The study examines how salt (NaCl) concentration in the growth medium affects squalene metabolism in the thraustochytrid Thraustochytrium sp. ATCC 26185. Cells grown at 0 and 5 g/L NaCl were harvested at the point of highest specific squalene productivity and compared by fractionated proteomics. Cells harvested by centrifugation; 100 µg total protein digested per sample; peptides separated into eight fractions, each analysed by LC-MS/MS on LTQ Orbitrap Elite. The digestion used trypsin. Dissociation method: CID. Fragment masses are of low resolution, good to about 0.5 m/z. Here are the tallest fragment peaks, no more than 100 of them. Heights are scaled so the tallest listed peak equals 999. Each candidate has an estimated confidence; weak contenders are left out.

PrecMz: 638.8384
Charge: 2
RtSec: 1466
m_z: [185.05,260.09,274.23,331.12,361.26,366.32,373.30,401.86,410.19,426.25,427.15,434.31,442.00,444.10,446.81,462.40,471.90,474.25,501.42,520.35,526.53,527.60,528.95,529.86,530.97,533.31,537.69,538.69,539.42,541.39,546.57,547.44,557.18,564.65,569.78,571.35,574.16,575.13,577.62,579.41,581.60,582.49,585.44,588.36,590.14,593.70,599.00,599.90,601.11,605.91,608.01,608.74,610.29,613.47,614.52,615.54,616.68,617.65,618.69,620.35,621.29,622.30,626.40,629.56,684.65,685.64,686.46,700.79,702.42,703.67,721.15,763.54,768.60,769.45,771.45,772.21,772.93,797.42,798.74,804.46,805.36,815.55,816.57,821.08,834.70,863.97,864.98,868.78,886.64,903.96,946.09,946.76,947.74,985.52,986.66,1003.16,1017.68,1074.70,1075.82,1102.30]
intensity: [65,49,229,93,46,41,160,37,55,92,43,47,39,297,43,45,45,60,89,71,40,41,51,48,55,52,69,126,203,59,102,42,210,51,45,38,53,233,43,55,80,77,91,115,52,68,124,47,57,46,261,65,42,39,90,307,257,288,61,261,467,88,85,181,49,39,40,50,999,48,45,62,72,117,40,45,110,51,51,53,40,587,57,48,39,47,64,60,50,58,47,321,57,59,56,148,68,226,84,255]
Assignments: {"b2-H2O": 185.05, "b3": 260.09, "y2": 274.23, "b4": 331.12, "y3": 373.30, "a5": 434.31, "b5-H2O": 444.10, "y4": 501.42, "b6-H2O": 557.18, "b6": 575.13, "y11++": 588.36, "y5": 615.54, "y6": 702.42, "y7-H2O": 797.42, "y7": 815.55, "y7 M+1": 816.57, "y8": 946.76, "y8 M+1": 947.74, "b10-H2O": 985.52, "y9": 1017.68, "y10": 1074.70, "y10 M+1": 1075.82}
Possible sequences: {"TTGAMLSNQVVR": "confident, 99%"}
Modifications: none | Elemental formula: C52H93N17O18S | Monoisotopic mass: 1275.6605 Da | Precursor error: +1.4 ppm | Share of listed intensity explained: 41% | Neutral mass: 1275.662 Da | Stretches of unproven order: V11-R12